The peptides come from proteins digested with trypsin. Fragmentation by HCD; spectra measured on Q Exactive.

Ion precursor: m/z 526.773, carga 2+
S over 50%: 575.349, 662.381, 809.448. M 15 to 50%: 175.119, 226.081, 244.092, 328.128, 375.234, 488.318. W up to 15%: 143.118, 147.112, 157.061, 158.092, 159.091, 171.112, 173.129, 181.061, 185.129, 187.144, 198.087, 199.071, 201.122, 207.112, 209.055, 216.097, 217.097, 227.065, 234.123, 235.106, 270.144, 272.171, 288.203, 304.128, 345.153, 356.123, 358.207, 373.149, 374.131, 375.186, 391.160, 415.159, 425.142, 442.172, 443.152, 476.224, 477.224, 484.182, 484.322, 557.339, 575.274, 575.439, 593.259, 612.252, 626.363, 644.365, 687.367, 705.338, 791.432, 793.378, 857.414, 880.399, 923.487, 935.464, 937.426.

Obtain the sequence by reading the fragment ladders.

For the precursor at m/z 526.773 in charge state 2+, the neutral mass is 1051.531 Da.

From a start of water plus a proton (19.018), the y ions read from the C-terminal end:
y1 175.119: +156.101 = R
y2 288.203: +113.084 = L/I
y3 375.234: +87.031 = S
y4 488.318: +113.084 = L/I
y5 575.349: +87.031 = S
y6 662.381: +87.032 = S
y7 809.448: +147.067 = F
y8 923.487: +114.039 = N
Intact peptide (MH+) less the final y ion: 129.05 = E

b ions in order from the N-terminus, measured from a proton (1.007):
b2 244.092: +243.085 = possibly D + Q, or E + N, or G + W
b3 391.160: +147.068 = F

The assignment is ENFSSISLR, and calculation gives its mass as 1051.530 Da. The steps do not tell L from I, so the letters chosen there are not shown by the ladders.

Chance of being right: 0.99
Peak labels:
y1-NH3: 158.09
internal-SI-CO: 173.13
y1: 175.12
internal-SI: 201.12
internal-FS-CO: 207.11
a2: 216.10
internal-FS-H2O: 217.10
b2-H2O: 226.08
b2-NH3: 227.07
internal-FS: 235.11
b2: 244.09
y2: 288.20
y3-NH3: 358.21
b3-H2O: 373.15
b3-NH3: 374.13
internal-SSIS: 375.19
y3: 375.23
b3: 391.16
y4: 488.32
y5-H2O: 557.34
y5: 575.35
y6-H2O: 644.37
y6: 662.38
y7-H2O: 791.43
y7: 809.45
y8: 923.49